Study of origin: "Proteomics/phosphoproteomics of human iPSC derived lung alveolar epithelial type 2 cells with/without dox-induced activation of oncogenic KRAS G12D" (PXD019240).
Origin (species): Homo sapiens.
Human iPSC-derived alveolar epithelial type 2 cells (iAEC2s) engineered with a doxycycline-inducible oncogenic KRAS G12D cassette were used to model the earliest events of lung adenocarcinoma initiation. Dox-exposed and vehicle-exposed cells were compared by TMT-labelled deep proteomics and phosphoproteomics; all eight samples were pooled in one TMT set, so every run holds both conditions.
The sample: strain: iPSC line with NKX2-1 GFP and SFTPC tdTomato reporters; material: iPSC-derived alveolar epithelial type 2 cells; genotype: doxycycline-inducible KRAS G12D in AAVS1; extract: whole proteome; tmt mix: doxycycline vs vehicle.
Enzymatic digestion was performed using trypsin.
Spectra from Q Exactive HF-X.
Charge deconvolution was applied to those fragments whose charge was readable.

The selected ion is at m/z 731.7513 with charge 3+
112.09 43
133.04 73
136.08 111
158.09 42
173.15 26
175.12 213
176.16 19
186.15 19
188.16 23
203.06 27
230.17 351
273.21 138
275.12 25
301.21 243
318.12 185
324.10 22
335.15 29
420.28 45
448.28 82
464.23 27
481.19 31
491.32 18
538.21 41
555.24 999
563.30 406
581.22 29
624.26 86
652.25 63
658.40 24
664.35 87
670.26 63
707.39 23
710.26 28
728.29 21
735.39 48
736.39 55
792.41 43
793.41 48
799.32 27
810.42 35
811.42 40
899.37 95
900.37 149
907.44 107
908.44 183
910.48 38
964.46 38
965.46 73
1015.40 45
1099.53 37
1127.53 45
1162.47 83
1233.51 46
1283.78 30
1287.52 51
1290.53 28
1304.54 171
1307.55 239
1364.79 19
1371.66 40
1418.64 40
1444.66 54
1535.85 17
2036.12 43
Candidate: (+229.16)-LSLDGNPK(+229.16)PIHGTTER
Match confidence: probable
Mass error: +0.1 ppm
Cleavages seen: 4 of 15
Taxon: Homo sapiens
Matched peaks: Imm-R-NH3 at 112.09 | y1-NH3 at 158.09 | y1 at 175.12 | tag ion at 230.17 | b4 at 658.40 | y8 at 910.48 | b8 at 1283.78 | y10 at 1364.79 | y12 at 1535.85